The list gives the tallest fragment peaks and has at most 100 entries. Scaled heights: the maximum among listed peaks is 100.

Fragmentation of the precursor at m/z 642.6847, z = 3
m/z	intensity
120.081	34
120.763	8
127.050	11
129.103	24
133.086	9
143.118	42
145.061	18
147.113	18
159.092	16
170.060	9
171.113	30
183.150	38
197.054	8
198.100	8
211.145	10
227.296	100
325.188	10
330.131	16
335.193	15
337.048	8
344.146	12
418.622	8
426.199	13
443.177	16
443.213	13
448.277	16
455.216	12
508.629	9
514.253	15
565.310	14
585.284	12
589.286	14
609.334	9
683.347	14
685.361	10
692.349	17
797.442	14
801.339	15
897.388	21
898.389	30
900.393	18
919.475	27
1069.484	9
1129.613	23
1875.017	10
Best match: AVIDDVLAPLNLEDISTK
Posterior probability: 0.90
Elemental formula: C85H144N20O30; Calculated monoisotopic mass: 1925.0357 Da; Precursor mass error: -1.8 ppm; Backbone bonds with an ion: 8 of 17; Precursor neutral mass: 1925.032 Da
Peak assignments: 143.12 -> a2 | 171.11 -> b2 | 919.48 -> y8 | 129.10 -> y1-H2O | 1129.61 -> y10 | 147.11 -> y1 | 692.35 -> y6 | 330.13 -> int. DDV | 448.28 -> y4 | 335.19 -> y3 | 514.25 -> b5 | 565.31 -> y10²⁺ | 797.44 -> b8 | 443.21 -> int. VIDD | 344.15 -> int. IDD | 325.19 -> int. PLN

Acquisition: Biological source: Arabidopsis thaliana. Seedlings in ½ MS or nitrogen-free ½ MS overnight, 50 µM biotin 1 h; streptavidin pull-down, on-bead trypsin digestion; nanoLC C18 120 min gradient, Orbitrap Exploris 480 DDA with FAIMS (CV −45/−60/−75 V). Protease: trypsin. Spectra from Orbitrap Exploris 480, fragmentation method HCD.